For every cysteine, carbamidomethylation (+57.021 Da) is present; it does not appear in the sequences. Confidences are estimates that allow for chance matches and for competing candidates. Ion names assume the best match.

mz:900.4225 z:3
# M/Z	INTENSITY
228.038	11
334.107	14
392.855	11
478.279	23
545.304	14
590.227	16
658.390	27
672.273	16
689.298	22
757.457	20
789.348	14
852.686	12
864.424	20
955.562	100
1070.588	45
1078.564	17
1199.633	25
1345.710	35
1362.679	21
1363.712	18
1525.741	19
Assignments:
y8+	955.562
y9+	1070.588
y5+	658.390
y10+	1199.633
y8++	478.279
b7+	689.298
y11+	1362.679
y6+	757.457
y12+	1525.741
b7-NH3+	672.273
b6+	590.227
b3+	334.107
y4+	545.304
Possible peptides:
1. DAM[Oxidation]ANAVVGDDVYYEDPTVIQLER | fairly high
Formula: C116H179N29O43S | Error: +0.9 ppm | Cleavages seen: 11 of 23 | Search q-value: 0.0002 | Species: Ramazzottius varieornatus | Measured neutral mass: 2698.246 Da | Residues the ladder does not order: D1-M3, A4-A6, V8-V12, P17-T18, Q21-R24

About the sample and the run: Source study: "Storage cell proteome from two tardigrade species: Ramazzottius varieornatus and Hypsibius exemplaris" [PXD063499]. Species listed for the study: Ramazzottius varieornatus and Hypsibius exemplaris. Experimental condition: material: storage cells; treatment: starved 48 h. The digesting enzyme was trypsin. MS/MS on Orbitrap Exploris 480, fragmentation by HCD.